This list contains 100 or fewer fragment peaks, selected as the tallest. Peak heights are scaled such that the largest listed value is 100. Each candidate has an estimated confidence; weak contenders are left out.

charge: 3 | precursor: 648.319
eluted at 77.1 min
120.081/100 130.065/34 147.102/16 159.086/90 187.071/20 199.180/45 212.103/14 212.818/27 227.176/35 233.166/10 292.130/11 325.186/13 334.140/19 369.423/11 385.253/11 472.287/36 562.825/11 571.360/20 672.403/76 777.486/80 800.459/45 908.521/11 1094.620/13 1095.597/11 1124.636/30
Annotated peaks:
m/z 777.486: y(7)
m/z 908.521: y(8)
m/z 187.071: b(2)
m/z 334.140: b(3)
m/z 292.130: int GYA
m/z 120.081: immonium F
Sequence: DAFADNSQWMGYALLLK
Estimated confidence: 0.90
Other contenders: nothing close
Monoisotopic mass: 1941.9295 Da
Protein match: CydA, cytochrome d ubiquinol oxidase, subunit I (cydA, Q577R6)
Protein's organism: Brucella abortus
Observed mass: 1941.935 Da
Probably mixed in: IIFLEGFPNLQTVSPLR, charge 3, m/z 648.70; its peaks: b(2) 227.176, y(3) 385.253, y(4) 472.287, y(5) 571.360, y(6) 672.403, y(7) 800.459, y(10) 1124.636

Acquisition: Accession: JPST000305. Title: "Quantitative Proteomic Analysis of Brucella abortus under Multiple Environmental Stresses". The sample derives from Brucella abortus. Conditions of this sample: strain: 104-M; material: cells. Enzymatic digestion was performed using trypsin. Instrument | Q Exactive.